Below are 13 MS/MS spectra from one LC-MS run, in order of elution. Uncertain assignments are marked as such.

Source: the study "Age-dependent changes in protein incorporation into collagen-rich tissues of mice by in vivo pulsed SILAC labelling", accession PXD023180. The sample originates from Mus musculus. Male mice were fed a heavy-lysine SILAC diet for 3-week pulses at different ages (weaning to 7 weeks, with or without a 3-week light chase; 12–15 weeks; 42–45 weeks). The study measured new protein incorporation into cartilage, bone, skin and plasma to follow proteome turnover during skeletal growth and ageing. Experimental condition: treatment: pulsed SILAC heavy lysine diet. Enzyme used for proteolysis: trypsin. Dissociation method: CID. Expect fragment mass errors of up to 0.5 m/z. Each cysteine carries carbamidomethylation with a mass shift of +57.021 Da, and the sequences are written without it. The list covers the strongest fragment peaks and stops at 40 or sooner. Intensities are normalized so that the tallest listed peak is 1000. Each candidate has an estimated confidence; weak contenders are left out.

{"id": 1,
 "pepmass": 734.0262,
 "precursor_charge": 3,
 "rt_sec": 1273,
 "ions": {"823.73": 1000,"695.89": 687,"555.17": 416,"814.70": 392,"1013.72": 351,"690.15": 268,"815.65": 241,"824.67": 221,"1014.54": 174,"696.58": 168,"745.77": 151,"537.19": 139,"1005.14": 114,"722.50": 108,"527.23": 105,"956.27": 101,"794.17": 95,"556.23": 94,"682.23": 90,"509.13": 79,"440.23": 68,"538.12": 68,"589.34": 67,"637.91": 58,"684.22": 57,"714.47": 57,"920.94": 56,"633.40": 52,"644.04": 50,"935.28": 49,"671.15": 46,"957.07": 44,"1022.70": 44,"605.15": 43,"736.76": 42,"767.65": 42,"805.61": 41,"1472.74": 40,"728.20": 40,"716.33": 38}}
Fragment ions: y11^2 (605.15); y12^2 +G (633.40); y13^2 +I (690.15); y16^2 +P(+15.99)GP (823.73); y21^3 (695.89); b6 (555.17); b10 (935.28); b21^2 (1013.72); y16-H2O^2 (814.70); b6-H2O (537.19); a6 (527.23); p-H2O^3 (728.20); b6 iso1 (556.23)
Likeliest peptide: DGTSGHP(+15.99)GPIGPP(+15.99)GPRGNRGER
Confidence in the match: 35%
Other possibilities: nothing close

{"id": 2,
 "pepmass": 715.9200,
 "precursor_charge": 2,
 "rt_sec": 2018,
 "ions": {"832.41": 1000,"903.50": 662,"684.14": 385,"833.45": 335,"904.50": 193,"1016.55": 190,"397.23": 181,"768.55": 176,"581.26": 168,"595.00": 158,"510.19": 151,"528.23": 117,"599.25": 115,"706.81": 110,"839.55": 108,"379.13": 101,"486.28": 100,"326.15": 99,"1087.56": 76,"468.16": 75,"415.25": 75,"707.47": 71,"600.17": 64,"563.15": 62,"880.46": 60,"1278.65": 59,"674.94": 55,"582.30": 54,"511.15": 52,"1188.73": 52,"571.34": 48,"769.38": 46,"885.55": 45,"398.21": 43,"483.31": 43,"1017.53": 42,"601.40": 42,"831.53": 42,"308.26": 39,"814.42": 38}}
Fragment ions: y7 (832.41); y8 +A (903.50); y9 +L (1016.55); y10 +A (1087.56); y11 +T (1188.73); y11^2 (595.00); b4 (415.25); b5 +L (528.23); b6 +A (599.25); b12 (1278.65); y7-H2O (814.42); y8-H2O (885.55); b3-H2O (326.15); b4-H2O (397.23); b5-H2O (510.19); b6-H2O (581.26); a6 (571.34); p-H2O^2 (706.81); b4-H2O iso1 (398.21); b5-H2O iso1 (511.15); y7 iso1 (833.45); y8 iso1 (904.50); y9 iso1 (1017.53)
Likeliest peptide: EITALAPSTM(+15.99)K(+6.02)IK(+6.02)
Confidence in the match: 80%
Other possibilities: EITALAP(+15.99)STMK(+6.02)IK(+6.02) (20%)

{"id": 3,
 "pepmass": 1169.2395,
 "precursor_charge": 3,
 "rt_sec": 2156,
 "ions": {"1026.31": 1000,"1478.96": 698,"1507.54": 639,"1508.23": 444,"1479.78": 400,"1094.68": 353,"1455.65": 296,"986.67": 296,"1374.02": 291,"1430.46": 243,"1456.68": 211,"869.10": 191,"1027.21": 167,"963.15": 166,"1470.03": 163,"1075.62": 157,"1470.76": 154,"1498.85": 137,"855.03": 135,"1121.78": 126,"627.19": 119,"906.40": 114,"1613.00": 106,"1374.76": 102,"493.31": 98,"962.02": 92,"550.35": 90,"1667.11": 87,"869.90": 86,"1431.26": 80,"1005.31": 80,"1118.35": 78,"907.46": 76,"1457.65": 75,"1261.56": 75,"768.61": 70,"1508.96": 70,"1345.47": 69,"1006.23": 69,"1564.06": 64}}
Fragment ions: y13^2 (627.19); y16^2 +P(+15.99)GL (768.61); y19^2 +GGS (869.10); y21^2 +GE (962.02); y22^2 +K (1026.31); y27^2 (1261.56); y29^2 +PA (1345.47); y30^2 +G (1374.02); y31^2 +P(+15.99) (1430.46); y32^2 +P (1478.96); y33^2 +G (1507.54); y33^3 (1005.31); y34^2 +I (1564.06); y36^3 +GP (1094.68); b6 (493.31); b7 +G (550.35); b17 (1455.65); b35-H2O^2 or b35-NH3^2 (1508.23); b17 iso1 (1456.68)
Likeliest peptide: GPAGPIGPP(+15.99)GPAGQP(+15.99)GDKGEGGSP(+15.99)GLP(+15.99)GIAGPRGGP(+15.99)GER
Confidence in the match: 30%
Other possibilities: nothing close

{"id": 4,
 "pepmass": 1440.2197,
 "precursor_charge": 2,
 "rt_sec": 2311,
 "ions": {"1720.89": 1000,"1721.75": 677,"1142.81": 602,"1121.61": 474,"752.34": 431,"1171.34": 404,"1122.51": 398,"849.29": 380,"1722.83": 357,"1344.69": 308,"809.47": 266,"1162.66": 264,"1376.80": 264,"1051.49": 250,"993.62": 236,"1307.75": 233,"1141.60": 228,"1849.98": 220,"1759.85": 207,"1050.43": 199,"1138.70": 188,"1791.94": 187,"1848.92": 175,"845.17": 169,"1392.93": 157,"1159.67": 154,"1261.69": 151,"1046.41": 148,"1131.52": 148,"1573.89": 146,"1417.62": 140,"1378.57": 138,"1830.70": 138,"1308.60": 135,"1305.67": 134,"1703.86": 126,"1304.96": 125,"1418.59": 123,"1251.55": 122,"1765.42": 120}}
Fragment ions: y8 (752.34); y9 +G (809.47); y11 +PS (993.62); y12 +G (1050.43); y13 +A (1121.61); y15 +GE (1307.75); y19 (1720.89); y20 +A (1791.94); y21 +G (1848.92); y26^2 (1142.81); y27^2 +G (1171.34); y30^2 +GPI (1304.96); b14 (1159.67); y19-NH3 (1703.86); b14-H2O (1141.60); y13 iso1 (1122.51); y15 iso1 (1308.60); y19 iso1 (1721.75); y21 iso1 (1849.98)
Likeliest peptide: GLTGPIGPP(+15.99)GPAGAP(+15.99)GDKGEAGPSGPPGPTGAR
Confidence in the match: 35%
Other possibilities: nothing close

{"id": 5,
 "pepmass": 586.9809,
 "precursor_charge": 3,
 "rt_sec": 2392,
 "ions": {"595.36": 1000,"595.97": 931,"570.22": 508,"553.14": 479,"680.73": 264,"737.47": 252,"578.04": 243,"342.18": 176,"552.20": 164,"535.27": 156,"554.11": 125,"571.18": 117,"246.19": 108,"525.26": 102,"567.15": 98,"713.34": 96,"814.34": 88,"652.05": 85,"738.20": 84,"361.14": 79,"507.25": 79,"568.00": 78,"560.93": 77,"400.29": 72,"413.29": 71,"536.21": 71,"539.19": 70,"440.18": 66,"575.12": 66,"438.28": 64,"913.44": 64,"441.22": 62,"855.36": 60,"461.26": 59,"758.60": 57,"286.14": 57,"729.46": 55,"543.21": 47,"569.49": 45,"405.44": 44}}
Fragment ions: y8^2 (405.44); y12^2 (595.36); y13^2 +L (652.05); y14^2 +G (680.73); y15^2 +N (737.47); b3 +DGL (286.14); b4 +N (400.29); b6 +GL (570.22); b7^2 +P(+15.99) (342.18); b12^2 (553.14); y5-NH3 (525.26); b5-NH3 (440.18); b6-H2O (552.20); b6 iso1 (571.18)
Likeliest peptide: DGLNGLP(+15.99)GPIGPP(+15.99)GPRGR
Confidence in the match: 25%
Other possibilities: DGLNGLP(+15.99)GPIGP(+15.99)PGPRGR (5%)

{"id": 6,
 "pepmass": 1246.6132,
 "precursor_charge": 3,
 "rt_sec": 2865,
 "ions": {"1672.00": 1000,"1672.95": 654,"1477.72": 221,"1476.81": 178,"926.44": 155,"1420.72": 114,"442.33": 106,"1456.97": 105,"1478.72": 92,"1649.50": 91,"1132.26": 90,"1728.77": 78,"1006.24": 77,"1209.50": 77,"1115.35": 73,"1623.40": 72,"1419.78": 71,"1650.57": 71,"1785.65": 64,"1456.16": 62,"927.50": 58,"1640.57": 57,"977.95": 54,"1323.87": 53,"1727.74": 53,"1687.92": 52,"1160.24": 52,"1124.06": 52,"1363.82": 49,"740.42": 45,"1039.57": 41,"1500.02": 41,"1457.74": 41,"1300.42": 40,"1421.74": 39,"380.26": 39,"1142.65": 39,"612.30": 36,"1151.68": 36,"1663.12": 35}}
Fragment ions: y4 (442.33); y6 +GI (612.30); y7 +Q (740.42); y9 +GE (926.44); y10 +I (1039.57); y12 +GL (1209.50); y14 +PP(+15.99) (1419.78); y15 +G (1476.81); y21^2 (1006.24); y30^2 (1456.16); b18 (1727.74); b25^2 (1160.24); b32^2 (1500.02); b5-NH3 (380.26); y9 iso1 (927.50)
Likeliest peptide: GGPGQPGFEGEQGTRGSQGPP(+15.99)GPIGPP(+15.99)GLIGEQGIP(+15.99)GPR
Confidence in the match: 25%
Other possibilities: nothing close

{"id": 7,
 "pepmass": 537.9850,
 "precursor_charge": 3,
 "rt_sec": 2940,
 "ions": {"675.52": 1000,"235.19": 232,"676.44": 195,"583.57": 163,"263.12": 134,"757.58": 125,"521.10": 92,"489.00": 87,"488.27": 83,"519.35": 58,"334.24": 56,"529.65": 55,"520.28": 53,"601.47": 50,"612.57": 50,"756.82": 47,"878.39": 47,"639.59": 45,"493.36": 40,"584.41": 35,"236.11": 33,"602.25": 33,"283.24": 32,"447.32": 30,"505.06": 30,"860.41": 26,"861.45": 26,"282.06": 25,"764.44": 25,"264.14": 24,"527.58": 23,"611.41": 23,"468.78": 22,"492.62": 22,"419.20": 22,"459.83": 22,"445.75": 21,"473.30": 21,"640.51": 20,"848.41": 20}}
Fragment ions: y5 (612.57); y10^2 (583.57); y12^2 +AL (675.52); b2 +VY (263.12); b3 +A (334.24); b4 +L (447.32); a2 (235.19)
Likeliest peptide: VYALPEDLVEVK(+6.02)PK(+6.02)
Confidence in the match: 80%
Other possibilities: nothing close

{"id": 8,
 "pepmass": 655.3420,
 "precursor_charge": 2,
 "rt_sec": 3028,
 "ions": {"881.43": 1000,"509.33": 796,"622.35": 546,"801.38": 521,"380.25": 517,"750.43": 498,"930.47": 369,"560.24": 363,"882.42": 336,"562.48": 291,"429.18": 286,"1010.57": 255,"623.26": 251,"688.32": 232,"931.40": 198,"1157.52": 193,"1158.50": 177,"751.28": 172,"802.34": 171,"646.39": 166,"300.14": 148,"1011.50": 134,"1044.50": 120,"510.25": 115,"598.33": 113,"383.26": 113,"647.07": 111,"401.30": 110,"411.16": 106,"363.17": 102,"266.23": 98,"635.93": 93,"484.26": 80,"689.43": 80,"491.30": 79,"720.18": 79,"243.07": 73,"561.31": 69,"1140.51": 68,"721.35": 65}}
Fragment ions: y2 +LK(+6.02) (266.23); y3 +N (380.25); y4 +E (509.33); y5 +I (622.35); y6 +Q (750.43); y7 +M (881.43); y8 +E (1010.57); y9^2 +L (562.48); b3 +ADL (300.14); b4 +E (429.18); b5 +M (560.24); b6 +Q (688.32); b7 +I (801.38); b8 +E (930.47); b9 +N (1044.50); b10 +L (1157.52); y3-NH3 (363.17); y4-H2O (491.30); b4-H2O (411.16); b10-NH3 (1140.51); p-H2O^2 (646.39); y4 iso1 (510.25); b5 iso1 (561.31); y5 iso1 (623.26); b6 iso1 (689.43); y6 iso1 (751.28); b7 iso1 (802.34); y7 iso1 (882.42); b8 iso1 (931.40); y8 iso1 (1011.50); b10 iso1 (1158.50)
Likeliest peptide: ADLEMQIENLK(+6.02)
Confidence in the match: 99%
Other possibilities: nothing close
Calculated mass: 1308.6691 Da; Matched intensity: 91%; Bonds covered: 9 of 10; Order taken from the database: A1-D2

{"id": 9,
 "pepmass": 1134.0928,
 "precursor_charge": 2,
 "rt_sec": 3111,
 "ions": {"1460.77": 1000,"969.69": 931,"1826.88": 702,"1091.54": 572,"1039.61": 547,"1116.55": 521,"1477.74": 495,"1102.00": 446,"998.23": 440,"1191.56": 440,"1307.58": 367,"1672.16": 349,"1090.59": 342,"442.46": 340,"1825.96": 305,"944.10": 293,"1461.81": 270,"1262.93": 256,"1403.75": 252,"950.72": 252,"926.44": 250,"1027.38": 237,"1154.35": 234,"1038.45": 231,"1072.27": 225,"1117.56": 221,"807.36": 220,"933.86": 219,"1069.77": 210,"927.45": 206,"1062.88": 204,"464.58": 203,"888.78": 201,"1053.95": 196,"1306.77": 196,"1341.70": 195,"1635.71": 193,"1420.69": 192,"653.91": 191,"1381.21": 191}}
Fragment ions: y9 (926.44); y10 +I (1039.61); y13 +PGL (1306.77); y13^2 (653.91); y14 +P (1403.75); y15 +G (1460.77); y20^2 (969.69); y21^2 +G (998.23); b9 (807.36); b15 (1341.70); b20 (1825.96); y15 iso1 (1461.81)
Likeliest peptide: GSQGPP(+15.99)GPIGPPGLIGEQGIP(+15.99)GPR
Confidence in the match: 30%
Other possibilities: nothing close

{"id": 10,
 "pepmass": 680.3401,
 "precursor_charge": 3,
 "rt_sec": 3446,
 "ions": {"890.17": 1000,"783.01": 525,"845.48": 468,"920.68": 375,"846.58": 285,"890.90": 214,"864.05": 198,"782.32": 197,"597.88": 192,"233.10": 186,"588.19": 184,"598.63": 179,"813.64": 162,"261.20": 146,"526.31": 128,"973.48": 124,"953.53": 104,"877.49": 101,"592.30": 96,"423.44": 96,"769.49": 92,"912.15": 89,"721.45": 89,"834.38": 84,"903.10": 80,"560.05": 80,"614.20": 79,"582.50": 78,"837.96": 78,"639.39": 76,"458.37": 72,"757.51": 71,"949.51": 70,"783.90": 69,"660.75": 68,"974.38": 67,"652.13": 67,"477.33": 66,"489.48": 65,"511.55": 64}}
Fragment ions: y12^2 (652.13); y14^2 +P(+15.99)F (782.32); y16^2 +SQ (890.17); b2 +FL (261.20); b10^2 (582.50); b4-H2O (458.37); a2 (233.10)
Likeliest peptide: FLSQP(+15.99)FQVAEVFTGHMGK
Confidence in the match: 35%
Other possibilities: nothing close

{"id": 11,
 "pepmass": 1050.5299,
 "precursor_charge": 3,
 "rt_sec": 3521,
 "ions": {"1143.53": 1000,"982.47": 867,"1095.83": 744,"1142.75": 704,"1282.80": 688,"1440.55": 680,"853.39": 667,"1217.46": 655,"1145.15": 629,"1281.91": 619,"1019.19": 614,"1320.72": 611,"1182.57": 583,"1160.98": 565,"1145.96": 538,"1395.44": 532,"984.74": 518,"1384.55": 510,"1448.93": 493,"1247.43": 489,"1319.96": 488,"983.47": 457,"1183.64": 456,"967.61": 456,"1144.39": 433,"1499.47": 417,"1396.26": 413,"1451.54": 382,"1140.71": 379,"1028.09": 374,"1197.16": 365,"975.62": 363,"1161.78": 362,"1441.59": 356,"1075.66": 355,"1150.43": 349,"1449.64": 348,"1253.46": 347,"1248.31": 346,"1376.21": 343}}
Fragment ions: y7 (853.39); y8 +E (982.47); y10 +SL (1182.57); y11 +A (1253.46); y17^2 (975.62); y20^2 +ELQ (1160.98); y21^2 +I (1217.46); y22^2 +E (1281.91); y24^2 +NL (1395.44); b17^2 (984.74); b18^2 +S (1028.09); b23^2 (1319.96); b24^2 +E (1384.55); b25^2 +E (1448.93); b26^2 +T (1499.47); y8 iso1 (983.47); y10 iso1 (1183.64)
Likeliest peptide: TMQNLEIELQSQLSM(+15.99)K(+6.02)ASLENNLEETK(+6.02)
Confidence in the match: 80%
Other possibilities: TM(+15.99)QNLEIELQSQLSMK(+6.02)ASLENNLEETK(+6.02) (15%)

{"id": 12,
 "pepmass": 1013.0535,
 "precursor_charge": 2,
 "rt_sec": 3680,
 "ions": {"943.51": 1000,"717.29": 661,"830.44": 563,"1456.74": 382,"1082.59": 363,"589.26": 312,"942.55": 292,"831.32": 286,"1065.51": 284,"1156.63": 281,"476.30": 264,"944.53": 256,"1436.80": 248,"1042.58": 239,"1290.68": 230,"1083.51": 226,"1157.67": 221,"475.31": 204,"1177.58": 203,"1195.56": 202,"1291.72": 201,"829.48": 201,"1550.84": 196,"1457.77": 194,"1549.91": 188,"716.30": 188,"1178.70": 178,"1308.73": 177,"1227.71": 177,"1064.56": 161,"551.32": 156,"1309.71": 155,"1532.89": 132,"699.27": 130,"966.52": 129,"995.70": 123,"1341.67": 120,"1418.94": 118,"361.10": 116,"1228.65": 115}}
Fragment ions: y3 +N(+0.98)AR (361.10); y4 +D (476.30); y5 +I (589.26); y6 +Q (717.29); y7 +L (830.44); y8 +L (943.51); y9 +V (1042.58); y10 +N (1156.63); y11 +A (1227.71); y12 +N (1341.67); y13 +D (1456.74); b11 (1082.59); b12 +L (1195.56); b13 +L (1308.73); b14 +Q (1436.80); b15 +I (1549.91); y6-H2O (699.27); b6-H2O (551.32); b10-NH3 (966.52); b11-H2O (1064.56); b11-NH3 (1065.51); b12-H2O (1177.58); b13-H2O (1290.68); b15-NH3 (1532.89); y7 iso1 (831.32); y8 iso1 (944.53); b11 iso1 (1083.51); y10 iso1 (1157.67); b12-H2O iso1 (1178.70); y11 iso1 (1228.65); b13 iso1 (1309.71); y13 iso1 (1457.77); b15 iso1 (1550.84)
Likeliest peptide: ILAATVDNANVLLQIDN(+0.98)AR
Confidence in the match: 95%
Other possibilities: nothing close
Calculated mass: 2024.0902 Da; Matched intensity: 87%; Bonds covered: 11 of 18; Order taken from the database: I1-V6, N17-R19

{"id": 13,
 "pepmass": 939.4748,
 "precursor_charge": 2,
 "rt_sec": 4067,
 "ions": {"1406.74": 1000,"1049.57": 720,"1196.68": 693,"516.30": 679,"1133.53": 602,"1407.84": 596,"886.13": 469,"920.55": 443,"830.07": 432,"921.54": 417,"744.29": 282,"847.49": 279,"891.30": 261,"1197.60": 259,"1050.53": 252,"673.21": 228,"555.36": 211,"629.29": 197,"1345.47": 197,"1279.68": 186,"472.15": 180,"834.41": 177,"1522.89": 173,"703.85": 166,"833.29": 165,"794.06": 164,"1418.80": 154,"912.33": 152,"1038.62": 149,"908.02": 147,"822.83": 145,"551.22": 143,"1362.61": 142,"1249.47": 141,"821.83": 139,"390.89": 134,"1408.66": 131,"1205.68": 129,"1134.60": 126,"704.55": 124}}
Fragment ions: y4 (516.30); y5 +I (629.29); y7 +QY (920.55); y8 +E (1049.57); y9 +F (1196.68); y11 +PL (1406.74); y11^2 (703.85); b4 (472.15); b10 (1249.47); b11 +I (1362.61); b5-H2O (551.22); y8 iso1 (1050.53); y9 iso1 (1197.60); y11 iso1 (1407.84)
Likeliest peptide: QN(+0.98)LDPLFEQYINNLR
Confidence in the match: 40%
Other possibilities: Q(+0.98)NLDPLFEQYINNLR (40%); QNLDPLFEQ(+0.98)YINNLR (5%)